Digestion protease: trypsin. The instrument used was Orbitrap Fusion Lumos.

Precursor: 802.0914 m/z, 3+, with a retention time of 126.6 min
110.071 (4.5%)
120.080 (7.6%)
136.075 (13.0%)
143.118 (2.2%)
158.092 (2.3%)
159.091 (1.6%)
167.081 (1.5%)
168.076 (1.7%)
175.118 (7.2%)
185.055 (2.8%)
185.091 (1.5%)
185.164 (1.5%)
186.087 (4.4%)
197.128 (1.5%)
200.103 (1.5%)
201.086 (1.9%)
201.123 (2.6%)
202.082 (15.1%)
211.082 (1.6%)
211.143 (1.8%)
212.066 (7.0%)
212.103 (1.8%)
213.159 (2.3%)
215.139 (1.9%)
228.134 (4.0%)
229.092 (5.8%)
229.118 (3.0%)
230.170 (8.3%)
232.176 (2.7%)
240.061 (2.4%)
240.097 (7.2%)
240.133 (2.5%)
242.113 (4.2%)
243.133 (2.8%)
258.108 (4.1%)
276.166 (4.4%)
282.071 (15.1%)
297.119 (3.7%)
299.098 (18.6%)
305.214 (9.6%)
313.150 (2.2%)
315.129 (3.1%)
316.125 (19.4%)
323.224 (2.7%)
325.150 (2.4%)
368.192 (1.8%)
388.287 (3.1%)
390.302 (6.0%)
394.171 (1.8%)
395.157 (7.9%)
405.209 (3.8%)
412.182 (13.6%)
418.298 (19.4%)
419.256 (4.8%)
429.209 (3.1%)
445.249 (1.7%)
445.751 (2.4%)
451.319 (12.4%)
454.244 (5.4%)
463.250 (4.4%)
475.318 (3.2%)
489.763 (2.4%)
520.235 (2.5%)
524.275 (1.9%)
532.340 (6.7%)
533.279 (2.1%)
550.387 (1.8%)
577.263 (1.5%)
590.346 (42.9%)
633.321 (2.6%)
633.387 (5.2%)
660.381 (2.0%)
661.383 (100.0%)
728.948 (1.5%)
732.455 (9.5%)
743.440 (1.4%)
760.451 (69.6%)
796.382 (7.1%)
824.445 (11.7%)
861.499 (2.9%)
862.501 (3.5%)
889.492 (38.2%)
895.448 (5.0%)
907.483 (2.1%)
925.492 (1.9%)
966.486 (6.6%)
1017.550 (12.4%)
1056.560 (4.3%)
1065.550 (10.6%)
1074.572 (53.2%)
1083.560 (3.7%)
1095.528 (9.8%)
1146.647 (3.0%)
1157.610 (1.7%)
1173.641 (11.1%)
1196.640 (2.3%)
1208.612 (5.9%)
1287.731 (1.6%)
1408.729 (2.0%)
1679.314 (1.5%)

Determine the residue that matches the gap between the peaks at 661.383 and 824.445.
Difference 163.062, in line with tyrosine (Y) (residue mass 163.063).

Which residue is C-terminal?
That is arginine (R).

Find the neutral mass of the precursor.
Mass (neutral) 2403.252 Da, computed as (m/z − 1.00728) × 3.

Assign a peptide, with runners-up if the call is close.
[TMTpro]-NLEYTASLLEAVYIDETR
Estimated probability: 0.99
Other contenders: none close

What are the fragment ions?
- b3, 661.38
- immonium Y, 136.08
- b4, 824.45
- b7-H2O, 1065.55
- y9, 1095.53
- cleaved tag, 305.21
- y1, 175.12
- y6, 796.38
- b2, 532.34
- y8, 966.49
- y10, 1208.61
- a3, 633.39
- y7, 895.45
- b1, 419.26
- y2, 276.17
- y3, 405.21
- b7, 1083.56
- y5, 633.32
- y4, 520.24
- y1-NH3, 158.09
- b8, 1196.64
- b5-H2O, 907.48
- y12, 1408.73
- b5, 925.49

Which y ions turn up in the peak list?
y1, y2, y3, y4, y5, y6, y7, y8, y9, y10 and y12.

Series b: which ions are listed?
b1, b2, b3, b4, b5, b7 and b8.